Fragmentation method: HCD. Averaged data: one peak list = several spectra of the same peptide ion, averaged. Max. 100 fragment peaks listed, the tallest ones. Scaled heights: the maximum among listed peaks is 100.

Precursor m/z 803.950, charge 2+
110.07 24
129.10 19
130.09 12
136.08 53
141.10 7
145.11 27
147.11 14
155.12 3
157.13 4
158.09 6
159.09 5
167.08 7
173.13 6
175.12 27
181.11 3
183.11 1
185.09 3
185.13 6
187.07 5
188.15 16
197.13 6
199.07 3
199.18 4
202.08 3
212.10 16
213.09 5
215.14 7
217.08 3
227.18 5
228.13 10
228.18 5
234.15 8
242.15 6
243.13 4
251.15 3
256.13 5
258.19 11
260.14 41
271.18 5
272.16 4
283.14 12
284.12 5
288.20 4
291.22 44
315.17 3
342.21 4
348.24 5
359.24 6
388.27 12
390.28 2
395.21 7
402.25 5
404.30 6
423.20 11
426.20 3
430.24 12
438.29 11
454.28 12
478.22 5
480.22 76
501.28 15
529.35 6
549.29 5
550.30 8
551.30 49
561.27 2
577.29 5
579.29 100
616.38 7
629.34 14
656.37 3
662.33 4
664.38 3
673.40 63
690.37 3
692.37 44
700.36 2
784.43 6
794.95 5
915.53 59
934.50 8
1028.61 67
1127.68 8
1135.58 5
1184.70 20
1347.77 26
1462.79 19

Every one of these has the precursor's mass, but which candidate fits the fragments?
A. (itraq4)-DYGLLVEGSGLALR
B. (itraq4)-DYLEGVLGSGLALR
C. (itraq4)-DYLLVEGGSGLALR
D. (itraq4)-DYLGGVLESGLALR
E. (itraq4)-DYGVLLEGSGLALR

Candidate E, (itraq4)-DYGVLLEGSGLALR.

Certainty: 99%
Interpreted peaks: 136.08 = Y immonium, 145.11 = whole tag, 157.13 = int LA-CO, 158.09 = y1-NH3+, 175.12 = y1+, 185.13 = int LA, 187.07 = int EG, 199.18 = int LL-CO, 202.08 = int GSG, 215.14 = int LE-CO, 227.18 = int LL, 242.15 = int GLA, 243.13 = int LE, 260.14 = b1+, 271.18 = y2-NH3+, 288.20 = y2+, 315.17 = int GSGL, 342.21 = y3-NH3+, 359.24 = y3+, 395.21 = a2+, 423.20 = b2+, 480.22 = b3+, 529.35 = y5+, 551.30 = a4+, 561.27 = b4-H2O+, 579.29 = b4+, 616.38 = y6+, 656.37 = y7-NH3+, 664.38 = a5+, 673.40 = y7+, 692.37 = b5+, 784.43 = y8-H2O+, 794.95 = parent-H2O++, 915.53 = y9+, 934.50 = b7+, 1028.61 = y10+, 1127.68 = y11+, 1135.58 = b10+, 1184.70 = y12+, 1347.77 = y13+